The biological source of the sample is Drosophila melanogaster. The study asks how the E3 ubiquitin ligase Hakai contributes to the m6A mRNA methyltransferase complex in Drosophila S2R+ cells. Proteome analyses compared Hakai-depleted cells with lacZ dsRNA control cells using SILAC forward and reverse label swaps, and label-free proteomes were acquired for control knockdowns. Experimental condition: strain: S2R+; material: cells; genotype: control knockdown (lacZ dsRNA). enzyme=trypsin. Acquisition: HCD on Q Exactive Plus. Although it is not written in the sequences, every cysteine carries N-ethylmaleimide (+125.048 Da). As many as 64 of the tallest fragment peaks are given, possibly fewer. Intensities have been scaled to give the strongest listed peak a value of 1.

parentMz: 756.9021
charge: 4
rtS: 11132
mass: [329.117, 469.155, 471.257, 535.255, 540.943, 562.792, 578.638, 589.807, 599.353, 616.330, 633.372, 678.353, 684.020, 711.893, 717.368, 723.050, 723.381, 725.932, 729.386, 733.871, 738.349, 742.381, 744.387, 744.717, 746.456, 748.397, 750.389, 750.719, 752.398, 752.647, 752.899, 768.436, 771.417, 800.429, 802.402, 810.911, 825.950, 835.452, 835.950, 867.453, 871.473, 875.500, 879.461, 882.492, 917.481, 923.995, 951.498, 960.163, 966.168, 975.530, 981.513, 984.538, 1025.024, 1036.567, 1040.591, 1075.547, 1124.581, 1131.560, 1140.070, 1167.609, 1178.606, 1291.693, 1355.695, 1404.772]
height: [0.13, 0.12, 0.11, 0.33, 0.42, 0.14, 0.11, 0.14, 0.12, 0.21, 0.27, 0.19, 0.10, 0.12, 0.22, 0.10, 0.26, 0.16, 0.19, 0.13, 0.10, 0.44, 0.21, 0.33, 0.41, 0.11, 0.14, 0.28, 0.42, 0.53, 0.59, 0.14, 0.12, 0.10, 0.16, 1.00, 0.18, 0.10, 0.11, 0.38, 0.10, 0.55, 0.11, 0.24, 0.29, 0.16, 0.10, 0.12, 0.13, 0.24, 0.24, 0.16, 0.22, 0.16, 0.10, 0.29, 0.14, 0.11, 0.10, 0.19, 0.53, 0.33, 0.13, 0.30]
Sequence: LRLYSLETSDLIHQYYLERLENQK 99%
Modified residues: none | Chemical formula: C136H214N36O42 | Theoretical neutral mass: 3023.5716 Da | Backbone bonds with an ion: 13 of 23 | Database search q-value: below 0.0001 | Observed mass: 3023.579 Da
Explained peaks: 540.943 -> y12 3+; 578.638 -> y13 3+; 589.807 -> b10 2+; 616.330 -> y14 3+; 633.372 -> b5; 678.353 -> y10 2+; 717.368 -> y17 3+; 733.871 -> y11-NH3 2+; 742.381 -> y11 2+; 746.456 -> b6; 752.398 -> precursor-H2O 4+; 752.647 -> precursor-NH3 4+; 752.899 -> precursor-NH3 4+ M+1; 771.417 -> b13 2+; 802.402 -> y12-NH3 2+; 810.911 -> y12 2+; 835.452 -> b14 2+; 835.950 -> b14 2+ M+1; 867.453 -> y13 2+; 875.500 -> b7; 879.461 -> b21 3+; 917.481 -> b22 3+; 923.995 -> y14 2+; 960.163 -> b23 3+; 981.513 -> y15 2+; 1025.024 -> y16 2+; 1075.547 -> y17 2+; 1131.560 -> y18-NH3 2+; 1140.070 -> y18 2+; 1178.606 -> b10; 1291.693 -> b11; 1355.695 -> y10; 1404.772 -> b12